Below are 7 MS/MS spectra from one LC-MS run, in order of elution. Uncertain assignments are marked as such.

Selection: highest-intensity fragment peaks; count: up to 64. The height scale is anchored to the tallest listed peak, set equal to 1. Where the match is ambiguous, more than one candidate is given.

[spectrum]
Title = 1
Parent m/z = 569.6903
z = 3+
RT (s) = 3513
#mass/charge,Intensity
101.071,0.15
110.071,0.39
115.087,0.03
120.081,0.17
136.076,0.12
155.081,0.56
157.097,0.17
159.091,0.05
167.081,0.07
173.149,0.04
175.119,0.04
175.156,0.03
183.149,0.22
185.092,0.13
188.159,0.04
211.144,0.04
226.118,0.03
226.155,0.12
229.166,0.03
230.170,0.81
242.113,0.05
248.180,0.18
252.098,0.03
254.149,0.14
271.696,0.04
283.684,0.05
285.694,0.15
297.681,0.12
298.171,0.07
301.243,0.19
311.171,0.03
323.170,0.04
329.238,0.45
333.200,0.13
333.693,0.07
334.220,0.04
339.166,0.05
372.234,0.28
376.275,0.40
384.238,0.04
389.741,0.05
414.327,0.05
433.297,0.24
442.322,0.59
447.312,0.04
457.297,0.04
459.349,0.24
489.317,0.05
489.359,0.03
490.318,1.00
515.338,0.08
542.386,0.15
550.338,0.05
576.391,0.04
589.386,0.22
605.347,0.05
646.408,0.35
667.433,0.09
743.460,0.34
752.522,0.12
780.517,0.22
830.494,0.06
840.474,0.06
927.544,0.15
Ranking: {"(+229.16)-VLQPLPSPGVGGK(+229.16)": "high, 99%"}
Mass error: -0.3 ppm
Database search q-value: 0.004
Assignments:
- 101.071: imm(Q)
- 155.081: int(PG)
- 157.097: int(GV)
- 167.081: int(PS-H2O)
- 183.149: int(PL-CO)
- 185.092: int(PS)
- 211.144: int(PL)
- 226.118: int(QP)
- 230.170: whole tag
- 242.113: int(SPG)
- 254.149: int(PGV)
- 301.243: a1
- 311.171: int(PGVG)
- 329.238: b1
- 339.166: int(PSPG)
- 372.234: y6++
- 376.275: y1
- 414.327: a2
- 433.297: y2
- 442.322: b2
- 490.318: y3
- 542.386: a3
- 589.386: y4
- 646.408: y5
- 667.433: b4
- 743.460: y6
- 752.522: a5
- 780.517: b5
- 830.494: y7
- 927.544: y8

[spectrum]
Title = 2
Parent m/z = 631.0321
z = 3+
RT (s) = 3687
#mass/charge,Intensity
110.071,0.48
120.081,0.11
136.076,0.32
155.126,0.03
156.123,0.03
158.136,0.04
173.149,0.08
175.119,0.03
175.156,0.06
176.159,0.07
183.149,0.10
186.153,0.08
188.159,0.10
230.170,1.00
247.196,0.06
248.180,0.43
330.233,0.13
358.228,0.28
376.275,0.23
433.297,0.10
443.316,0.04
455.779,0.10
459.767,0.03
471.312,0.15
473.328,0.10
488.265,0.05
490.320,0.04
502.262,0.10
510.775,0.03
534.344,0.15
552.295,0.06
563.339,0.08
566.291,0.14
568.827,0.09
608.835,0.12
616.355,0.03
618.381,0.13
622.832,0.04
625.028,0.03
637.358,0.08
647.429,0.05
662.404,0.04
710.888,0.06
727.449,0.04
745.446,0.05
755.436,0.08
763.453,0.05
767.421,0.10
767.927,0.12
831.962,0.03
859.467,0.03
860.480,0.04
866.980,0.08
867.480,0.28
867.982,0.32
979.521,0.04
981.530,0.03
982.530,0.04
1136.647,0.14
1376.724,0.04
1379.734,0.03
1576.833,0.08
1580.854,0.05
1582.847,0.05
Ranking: {"(+229.16)-QLFHPEQLITGK(+229.16), carrying a sodium ion in place of a proton (+21.982 Da) at an undetermined site": "medium, 70%", "(+229.16)-QIFHPEQLITGK(+229.16) with a sodium ion in place of a proton (+21.982 Da) (unlocalised)": "very low, 20%"}
Assignments, taking the likeliest candidate:
- 110.071: imm(H)
- 120.081: imm(F)
- 230.170: whole tag
- 330.233: a1
- 358.228: b1
- 376.275: y1
- 433.297: y2
- 443.316: a2
- 471.312: b2
- 502.262: b6++
- 534.344: y3
- 566.291: b7++
- 568.827: y8++
- 618.381: b3
- 622.832: b8++
- 625.028: p-H2O+++
- 637.358: y9++
- 647.429: y4
- 710.888: y10++
- 727.449: a4
- 755.436: b4
- 1136.647: y8

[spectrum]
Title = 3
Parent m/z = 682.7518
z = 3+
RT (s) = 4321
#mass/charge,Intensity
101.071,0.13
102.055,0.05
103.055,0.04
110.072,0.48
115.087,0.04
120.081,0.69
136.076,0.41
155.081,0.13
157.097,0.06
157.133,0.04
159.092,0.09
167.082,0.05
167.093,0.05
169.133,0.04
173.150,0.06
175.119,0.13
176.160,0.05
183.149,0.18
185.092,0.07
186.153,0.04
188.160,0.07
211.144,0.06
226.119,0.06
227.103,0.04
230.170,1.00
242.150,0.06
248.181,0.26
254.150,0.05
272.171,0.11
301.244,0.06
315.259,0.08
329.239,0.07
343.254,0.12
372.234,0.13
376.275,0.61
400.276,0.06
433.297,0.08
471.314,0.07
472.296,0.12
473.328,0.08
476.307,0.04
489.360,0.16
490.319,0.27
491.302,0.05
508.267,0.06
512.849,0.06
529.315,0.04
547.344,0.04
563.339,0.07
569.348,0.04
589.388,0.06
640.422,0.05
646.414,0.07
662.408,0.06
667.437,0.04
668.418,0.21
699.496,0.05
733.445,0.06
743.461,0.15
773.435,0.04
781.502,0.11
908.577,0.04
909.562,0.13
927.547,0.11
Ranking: {"(+229.16)-LQ(+0.98)PVLQPLPSPGVGGK(+229.16)": "high, 98%"}
Mass error: +2.2 ppm
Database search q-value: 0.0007
Assignments:
- 101.071: imm(Q)
- 230.170: whole tag
- 254.150: int(PGV)
- 315.259: a1
- 343.254: b1
- 372.234: y6++
- 376.275: y1
- 433.297: y2
- 472.296: b2
- 490.319: y3
- 569.348: b3
- 589.388: y4
- 640.422: a4
- 646.414: y5
- 668.418: b4
- 743.461: y6
- 781.502: b5
- 909.562: b6
- 927.547: y8

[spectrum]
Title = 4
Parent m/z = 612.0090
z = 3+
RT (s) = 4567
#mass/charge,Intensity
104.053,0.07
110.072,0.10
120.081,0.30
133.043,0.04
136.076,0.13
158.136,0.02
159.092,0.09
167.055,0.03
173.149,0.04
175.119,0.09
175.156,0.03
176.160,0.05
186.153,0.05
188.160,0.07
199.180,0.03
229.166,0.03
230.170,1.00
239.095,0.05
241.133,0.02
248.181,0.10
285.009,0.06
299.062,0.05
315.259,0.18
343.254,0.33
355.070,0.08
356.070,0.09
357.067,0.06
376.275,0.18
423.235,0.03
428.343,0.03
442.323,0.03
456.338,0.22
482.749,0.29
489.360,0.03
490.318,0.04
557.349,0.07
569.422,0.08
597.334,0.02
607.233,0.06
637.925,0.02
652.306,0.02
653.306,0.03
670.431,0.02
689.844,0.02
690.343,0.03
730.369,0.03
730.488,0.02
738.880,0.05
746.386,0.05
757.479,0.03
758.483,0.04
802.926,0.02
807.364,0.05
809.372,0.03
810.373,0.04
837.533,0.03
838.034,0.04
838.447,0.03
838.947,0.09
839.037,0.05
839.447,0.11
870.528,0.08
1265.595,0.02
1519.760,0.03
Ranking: unidentified

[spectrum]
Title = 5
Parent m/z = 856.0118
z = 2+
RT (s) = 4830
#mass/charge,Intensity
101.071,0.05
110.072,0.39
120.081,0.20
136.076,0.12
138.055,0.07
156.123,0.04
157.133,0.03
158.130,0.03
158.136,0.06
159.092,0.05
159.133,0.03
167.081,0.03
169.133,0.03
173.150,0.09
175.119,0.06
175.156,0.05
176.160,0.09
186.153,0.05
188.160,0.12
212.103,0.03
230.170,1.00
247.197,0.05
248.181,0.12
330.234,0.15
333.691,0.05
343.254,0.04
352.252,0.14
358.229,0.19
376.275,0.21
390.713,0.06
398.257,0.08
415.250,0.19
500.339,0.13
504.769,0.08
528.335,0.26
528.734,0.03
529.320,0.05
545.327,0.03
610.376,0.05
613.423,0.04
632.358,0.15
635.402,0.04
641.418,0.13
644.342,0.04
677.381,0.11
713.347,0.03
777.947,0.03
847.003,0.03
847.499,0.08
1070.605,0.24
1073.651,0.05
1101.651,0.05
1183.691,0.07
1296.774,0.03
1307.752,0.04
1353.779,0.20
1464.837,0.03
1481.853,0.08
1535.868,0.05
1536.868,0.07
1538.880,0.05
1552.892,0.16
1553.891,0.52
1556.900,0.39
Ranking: {"(+229.16)-QGLLPVLESFK(+229.16) plus a sodium ion in place of a proton (+21.982 Da), site not determined": "fairly high, 90%"}
Assignments:
- 101.071: imm(Q)
- 120.081: imm(F)
- 230.170: whole tag
- 330.234: a1
- 358.229: b1
- 376.275: y1
- 415.250: b2
- 500.339: a3
- 528.335: b3
- 610.376: y3
- 613.423: a4
- 641.418: b4
- 847.003: p-H2O++
- 847.499: p-NH3++
- 1070.605: y7
- 1073.651: a8
- 1101.651: b8
- 1183.691: y8
- 1296.774: y9

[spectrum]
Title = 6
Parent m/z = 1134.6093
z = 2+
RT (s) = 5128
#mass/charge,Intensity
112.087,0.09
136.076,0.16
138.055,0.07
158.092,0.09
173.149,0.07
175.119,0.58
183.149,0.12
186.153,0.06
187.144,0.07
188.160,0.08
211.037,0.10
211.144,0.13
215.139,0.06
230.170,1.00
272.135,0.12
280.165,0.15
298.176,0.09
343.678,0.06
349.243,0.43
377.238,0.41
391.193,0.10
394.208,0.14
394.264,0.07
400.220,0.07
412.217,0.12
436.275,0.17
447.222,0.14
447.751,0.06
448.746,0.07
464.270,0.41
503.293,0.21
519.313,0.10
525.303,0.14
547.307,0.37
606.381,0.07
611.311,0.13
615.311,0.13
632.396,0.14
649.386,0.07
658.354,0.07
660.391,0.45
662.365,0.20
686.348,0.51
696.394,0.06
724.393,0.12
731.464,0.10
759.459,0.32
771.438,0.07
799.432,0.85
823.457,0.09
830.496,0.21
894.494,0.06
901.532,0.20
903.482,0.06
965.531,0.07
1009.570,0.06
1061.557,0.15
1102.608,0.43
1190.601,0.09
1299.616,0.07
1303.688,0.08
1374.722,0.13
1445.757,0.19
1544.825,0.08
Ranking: {"(+229.16)-FSM(+15.99)LVAAIQ(+0.98)SAGLTETLNR": "high, 99%"}
Mass error: +0.3 ppm
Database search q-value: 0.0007
Assignments:
- 112.087: imm(R-NH3)
- 158.092: y1-NH3
- 175.119: y1
- 230.170: whole tag
- 272.135: y2-NH3
- 349.243: a1
- 377.238: b1
- 436.275: a2
- 464.270: b2
- 503.293: y4
- 547.307: b3-CH4SO
- 611.311: b3
- 615.311: y5-NH3
- 660.391: b4-CH4SO
- 696.394: a4
- 724.393: b4
- 759.459: b5-CH4SO
- 823.457: b5
- 830.496: b6-CH4SO
- 894.494: b6
- 901.532: b7-CH4SO
- 903.482: y8
- 965.531: b7
- 1061.557: y10
- 1102.608: p-CH4SO++
- 1190.601: y11
- 1303.688: y12
- 1374.722: y13
- 1445.757: y14
- 1544.825: y15

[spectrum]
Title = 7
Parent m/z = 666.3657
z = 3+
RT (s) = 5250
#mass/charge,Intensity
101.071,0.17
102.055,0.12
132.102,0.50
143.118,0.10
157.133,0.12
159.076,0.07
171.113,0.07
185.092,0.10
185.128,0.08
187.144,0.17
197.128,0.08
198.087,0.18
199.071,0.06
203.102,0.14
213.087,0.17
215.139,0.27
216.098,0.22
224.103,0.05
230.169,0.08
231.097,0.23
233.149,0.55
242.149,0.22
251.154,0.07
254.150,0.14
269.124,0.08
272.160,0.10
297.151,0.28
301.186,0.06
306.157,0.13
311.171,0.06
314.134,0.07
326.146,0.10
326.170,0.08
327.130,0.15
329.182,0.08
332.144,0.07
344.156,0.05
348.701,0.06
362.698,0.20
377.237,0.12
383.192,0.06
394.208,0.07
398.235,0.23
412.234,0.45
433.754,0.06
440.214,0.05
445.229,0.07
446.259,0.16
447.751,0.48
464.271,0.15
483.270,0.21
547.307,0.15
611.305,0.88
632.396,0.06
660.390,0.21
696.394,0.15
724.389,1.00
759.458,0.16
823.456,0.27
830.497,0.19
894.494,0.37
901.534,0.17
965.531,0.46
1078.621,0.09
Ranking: {"(+229.16)-FSM(+15.99)LVAAIQSAGLTETL": "high, 99%"}
Mass error: -0.0 ppm
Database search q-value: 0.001
Assignments:
- 101.071: imm(Q)
- 102.055: imm(E)
- 132.102: y1
- 143.118: int(VA-CO)
- 157.133: int(AI-CO)
- 159.076: int(SA)
- 171.113: int(VA)
- 185.128: int(AI)
- 198.087: int(QS-H2O)
- 203.102: int(TE-CO)
- 213.087: int(TE-H2O)
- 215.139: y2-H2O
- 216.098: int(QS)
- 230.169: whole tag
- 231.097: int(TE)
- 233.149: y2
- 242.149: int(IQ)
- 254.150: int(GLT-H2O)
- 272.160: int(GLT)
- 311.171: int(IQS-H2O)
- 314.134: int(TET-H2O)
- 329.182: int(IQS)
- 332.144: int(TET)
- 344.156: int(QSAG)
- 377.237: b1
- 445.229: y4-H2O
- 446.259: b2-H2O
- 464.271: b2
- 547.307: b3-CH4SO
- 611.305: b3
- 660.390: b4-CH4SO
- 696.394: a4
- 724.389: b4
- 759.458: b5-CH4SO
- 823.456: b5
- 830.497: b6-CH4SO
- 894.494: b6
- 901.534: b7-CH4SO
- 965.531: b7
- 1078.621: b8

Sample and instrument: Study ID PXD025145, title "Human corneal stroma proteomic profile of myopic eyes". The sample derives from Homo sapiens. Sample conditions: run type: fraction series; material: corneal stroma tissue (surgical lenticule); clinical group: myopia; tmt channels: low myopia (3 pools) and high myopia (3 pools); fraction: fraction 14. Cleaved with trypsin. Run on Q Exactive, fragmented with HCD.